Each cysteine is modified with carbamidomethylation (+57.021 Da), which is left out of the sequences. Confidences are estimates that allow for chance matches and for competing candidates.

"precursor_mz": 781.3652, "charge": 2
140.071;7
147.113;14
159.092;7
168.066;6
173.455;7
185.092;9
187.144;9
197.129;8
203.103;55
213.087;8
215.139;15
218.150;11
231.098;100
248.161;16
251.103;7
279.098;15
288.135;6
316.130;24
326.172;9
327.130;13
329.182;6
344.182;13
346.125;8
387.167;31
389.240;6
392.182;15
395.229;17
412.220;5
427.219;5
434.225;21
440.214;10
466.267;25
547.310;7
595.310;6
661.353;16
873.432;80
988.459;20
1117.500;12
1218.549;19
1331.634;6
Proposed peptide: TELTEDPDNLSEAK (99%)
Modified residues: none; Molecular formula: C64H104N16O29; Calculated mass: 1560.7155 Da; Mass error: +0.2 ppm; Cleavages seen: 10 of 13; Protein match: Peptidase S8/S53 domain-containing protein (HMPREF0397_0469, D5RB84); Protein positions: 461-474; Neutral mass: 1560.716 Da
Fragment annotation:
147.11	y1
218.15	y2
434.23	y4
547.31	y5
661.35	y6
873.43	y8
988.46	y9
1117.50	y10
1218.55	y11
1331.63	y12
231.10	b2
344.18	b3
329.18	y3-18
213.09	b2-18
326.17	b3-18
427.22	b4-18
203.10	a2
187.14	internal LT-28
197.13	internal LT-18
215.14	internal LT
327.13	internal PDN
346.13	internal TED
440.21	internal PDNL

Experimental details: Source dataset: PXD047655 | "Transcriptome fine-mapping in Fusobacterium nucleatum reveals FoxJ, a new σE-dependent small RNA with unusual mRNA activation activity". The specimen is from Fusobacterium nucleatum subsp. nucleatum ATCC 23726. Conditions of this sample: strain: ATCC 23726; material: cells; genome: NZ_CP028109.1. enzyme=trypsin. The measurements used Orbitrap Fusion as the mass spectrometer and HCD for fragmentation.